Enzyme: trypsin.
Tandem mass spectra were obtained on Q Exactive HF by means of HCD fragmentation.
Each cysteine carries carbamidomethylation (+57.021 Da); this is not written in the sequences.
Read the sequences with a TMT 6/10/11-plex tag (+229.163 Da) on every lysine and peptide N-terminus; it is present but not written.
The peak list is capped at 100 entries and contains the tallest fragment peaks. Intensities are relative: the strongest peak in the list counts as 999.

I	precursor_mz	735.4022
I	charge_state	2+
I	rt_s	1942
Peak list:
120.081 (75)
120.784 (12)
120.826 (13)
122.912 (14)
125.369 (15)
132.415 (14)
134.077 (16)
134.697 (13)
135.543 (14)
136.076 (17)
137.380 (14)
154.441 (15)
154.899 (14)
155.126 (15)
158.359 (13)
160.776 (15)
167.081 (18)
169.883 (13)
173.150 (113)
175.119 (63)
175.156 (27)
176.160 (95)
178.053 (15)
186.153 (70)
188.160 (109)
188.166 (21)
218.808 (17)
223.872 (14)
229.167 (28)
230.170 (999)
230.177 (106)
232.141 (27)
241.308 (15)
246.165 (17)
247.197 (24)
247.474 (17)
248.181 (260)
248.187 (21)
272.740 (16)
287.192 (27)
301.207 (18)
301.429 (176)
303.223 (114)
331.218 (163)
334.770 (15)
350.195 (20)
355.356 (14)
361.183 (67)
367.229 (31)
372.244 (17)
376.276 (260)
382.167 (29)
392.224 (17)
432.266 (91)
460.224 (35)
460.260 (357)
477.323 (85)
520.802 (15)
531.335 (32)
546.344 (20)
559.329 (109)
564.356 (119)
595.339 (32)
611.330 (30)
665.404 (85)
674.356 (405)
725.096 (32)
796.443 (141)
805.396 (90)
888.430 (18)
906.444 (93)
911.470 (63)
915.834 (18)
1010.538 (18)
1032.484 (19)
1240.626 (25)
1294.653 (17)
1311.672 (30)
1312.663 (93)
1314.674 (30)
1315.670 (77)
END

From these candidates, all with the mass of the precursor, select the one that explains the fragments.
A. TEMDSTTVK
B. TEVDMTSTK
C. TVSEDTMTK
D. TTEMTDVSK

The answer is B. Matched b and y ions stand at 4 for A, 13 for B, 3 for C and 3 for D.

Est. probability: 0.99
Explained peaks:
- 230.170: cleaved tag
- 674.356: b4
- 460.260: b2
- 376.276: y1
- 331.218: b1
- 796.443: y5
- 564.356: y3
- 303.223: a1
- 559.329: b3
- 906.444: b6
- 432.266: a2
- 805.396: b5
- 665.404: y4
- 477.323: y2
- 911.470: y6
- 531.335: a3
- 546.344: y3-H2O
- 1010.538: y7
- 888.430: b6-H2O